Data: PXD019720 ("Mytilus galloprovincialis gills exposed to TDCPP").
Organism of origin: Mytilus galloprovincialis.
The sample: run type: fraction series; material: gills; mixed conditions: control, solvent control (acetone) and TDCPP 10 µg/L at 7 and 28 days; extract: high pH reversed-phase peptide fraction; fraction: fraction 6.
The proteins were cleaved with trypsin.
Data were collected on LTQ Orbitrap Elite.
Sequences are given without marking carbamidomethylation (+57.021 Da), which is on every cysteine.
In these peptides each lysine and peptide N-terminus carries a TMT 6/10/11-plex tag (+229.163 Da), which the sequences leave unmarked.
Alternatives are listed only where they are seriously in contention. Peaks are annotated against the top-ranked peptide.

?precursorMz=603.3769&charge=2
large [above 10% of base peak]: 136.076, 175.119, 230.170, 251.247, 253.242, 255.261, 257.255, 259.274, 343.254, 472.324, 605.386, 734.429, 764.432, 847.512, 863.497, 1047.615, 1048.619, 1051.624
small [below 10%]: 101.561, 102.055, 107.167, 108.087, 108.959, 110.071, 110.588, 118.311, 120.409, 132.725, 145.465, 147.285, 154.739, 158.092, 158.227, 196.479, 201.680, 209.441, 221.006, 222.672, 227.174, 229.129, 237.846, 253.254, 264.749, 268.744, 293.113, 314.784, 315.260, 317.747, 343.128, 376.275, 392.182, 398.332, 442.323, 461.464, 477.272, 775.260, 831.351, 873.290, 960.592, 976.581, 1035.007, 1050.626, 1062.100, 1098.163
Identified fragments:
102.06,Imm-E
136.08,Imm-Y
158.09,y1-NH3
175.12,y1
229.13,y2-NH3
230.17,tag ion
315.26,a1
343.25,b1
392.18,int VYE
442.32,b2
472.32,y4
605.39,b3
734.43,b4
764.43,y6
847.51,b5
863.50,y7
960.59,b6
Call: IVYEILAR
Conf.: very strong
Other possibilities: -
Mods: only the fixed ones; Share of listed intensity explained: 37%; Bonds covered: 7 of 7; Protein's organism: Mytilus galloprovincialis; Residues whose order the peaks leave open: none